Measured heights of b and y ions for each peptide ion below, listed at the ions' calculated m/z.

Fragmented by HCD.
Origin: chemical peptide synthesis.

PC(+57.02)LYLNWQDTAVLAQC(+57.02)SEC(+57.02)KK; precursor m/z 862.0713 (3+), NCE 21
• 258.09 — 500 (b2)
• 969.45 — 500 (y16++)
• 1107.52 — 500 (y18++)
• 1164.06 — 1000 (y19++)

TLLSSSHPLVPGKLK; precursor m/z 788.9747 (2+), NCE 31
• 147.11 — 110 (y1)
• 215.14 — 400 (b2)
• 260.20 — 180 (y2)
• 328.22 — 90 (b3)
• 388.29 — 40 (y3)
• 415.26 — 50 (b4)
• 445.31 — 30 (y4)
• 494.82 — 30 (y9++)
• 502.29 — 20 (b5)
• 538.33 — 20 (y10++)
• 542.37 — 1000 (y5)
• 581.85 — 30 (y11++)
• 589.32 — 20 (b6)
• 625.37 — 130 (y12++)
• 641.43 — 80 (y6)
• 681.91 — 200 (y13++)
• 715.92 — 130 (b14++)
• 726.38 — 220 (b7)
• 738.45 — 40 (y14++)
• 754.52 — 30 (y7)
• 823.43 — 30 (b8)
• 851.57 — 610 (y8)
• 936.51 — 130 (b9)
• 988.63 — 90 (y9)
• 1035.58 — 550 (b10)
• 1075.66 — 60 (y10)
• 1162.69 — 70 (y11)
• 1189.66 — 30 (b12)
• 1249.73 — 130 (y12)
• 1317.75 — 50 (b13)
• 1362.81 — 70 (y13)

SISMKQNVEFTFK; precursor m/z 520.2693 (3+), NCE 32
• 147.11 — 270 (y1)
• 201.12 — 480 (b2)
• 288.16 — 40 (b3)
• 294.18 — 290 (y2)
• 395.23 — 220 (y3)
• 542.30 — 310 (y4)
• 570.81 — 640 (y9++)
• 636.33 — 150 (y10++)
• 671.34 — 700 (y5)
• 675.35 — 30 (b6)
• 679.84 — 1000 (y11++)
• 736.38 — 20 (y12++)
• 770.41 — 150 (y6)
• 789.39 — 100 (b7)
• 884.45 — 370 (y7)
• 1012.51 — 440 (y8)
• 1140.60 — 150 (y9)

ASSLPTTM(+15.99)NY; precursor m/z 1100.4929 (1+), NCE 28
• 296.12 — 20 (y2)
• 359.19 — 20 (b4)
• 443.16 — 60 (y3)
• 544.21 — 110 (y4)
• 645.25 — 10 (y5)
• 658.34 — 20 (b7)
• 742.31 — 1000 (y6)
• 805.38 — 20 (b8)
• 855.39 — 70 (y7)
• 919.42 — 20 (b9)

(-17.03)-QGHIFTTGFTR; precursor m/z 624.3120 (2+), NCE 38
• 175.12 — 90 (y1)
• 276.17 — 20 (y2)
• 306.12 — 1000 (b3)
• 419.20 — 160 (b4)
• 423.24 — 10 (y3)
• 480.26 — 60 (y4)
• 566.27 — 30 (b5)
• 581.30 — 90 (y5)
• 682.35 — 230 (y6)
• 829.42 — 460 (y7)
• 942.50 — 130 (y8)